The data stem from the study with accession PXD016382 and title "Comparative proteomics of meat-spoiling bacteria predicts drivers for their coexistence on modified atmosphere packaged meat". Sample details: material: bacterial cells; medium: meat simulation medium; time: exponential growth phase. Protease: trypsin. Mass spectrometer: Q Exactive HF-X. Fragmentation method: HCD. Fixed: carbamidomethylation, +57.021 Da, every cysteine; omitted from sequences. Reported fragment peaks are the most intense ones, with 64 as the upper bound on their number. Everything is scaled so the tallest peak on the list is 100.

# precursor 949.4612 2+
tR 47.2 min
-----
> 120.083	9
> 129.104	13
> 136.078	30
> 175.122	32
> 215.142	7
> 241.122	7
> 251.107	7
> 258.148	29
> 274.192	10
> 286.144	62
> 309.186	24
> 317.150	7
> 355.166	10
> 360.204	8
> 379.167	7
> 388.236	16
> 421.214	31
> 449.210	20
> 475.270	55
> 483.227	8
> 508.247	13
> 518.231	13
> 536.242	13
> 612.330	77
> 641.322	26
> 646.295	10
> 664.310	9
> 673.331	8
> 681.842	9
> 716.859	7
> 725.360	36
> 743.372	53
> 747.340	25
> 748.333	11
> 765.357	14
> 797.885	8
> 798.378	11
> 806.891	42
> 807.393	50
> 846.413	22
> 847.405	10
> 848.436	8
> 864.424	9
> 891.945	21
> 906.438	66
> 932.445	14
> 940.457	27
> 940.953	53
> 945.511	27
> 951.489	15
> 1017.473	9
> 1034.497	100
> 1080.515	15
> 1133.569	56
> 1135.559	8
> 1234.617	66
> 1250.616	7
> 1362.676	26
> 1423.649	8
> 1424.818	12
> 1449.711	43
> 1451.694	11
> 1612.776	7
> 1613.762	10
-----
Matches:
* N(+0.98)GIYSQTVQYMHSNVR	very strong
Chemical formula: C81H124N24O27S
Theoretical neutral mass: 1896.8788 Da
Precursor error: +15.3 ppm
Intensity explained: 81%
Backbone bonds with an ion: 14 of 15
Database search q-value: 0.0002
Neutral mass: 1896.908 Da
Fragment ions:
y1 175.12
y2 274.19
y3 388.24
y4 475.27
y5 612.33
y6 743.37
y7 906.44
y8 1034.50
y9 1133.57
y10 1234.62
y11 1362.68
y11++ 681.84
y12 1449.71
y12++ 725.36
y13 1612.78
y13++ 806.89
y15++ 891.95
b3 286.14
b4 449.21
b5 536.24
b7 765.36
b8 864.42
b12 1423.65
y8-NH3 1017.47
y11-NH3++ 673.33
y13-H2O++ 797.89
y13-NH3++ 798.38
b5-H2O 518.23
b6-H2O 646.30
b7-H2O 747.34
b8-H2O 846.41
a3 258.15
a4 421.21
a5 508.25
precursor-H2O++ 940.46
precursor-NH3++ 940.95
internal YS 251.11
internal SQT 317.15
internal YSQ 379.17
immonium Y 136.08
y13++ 13C 807.39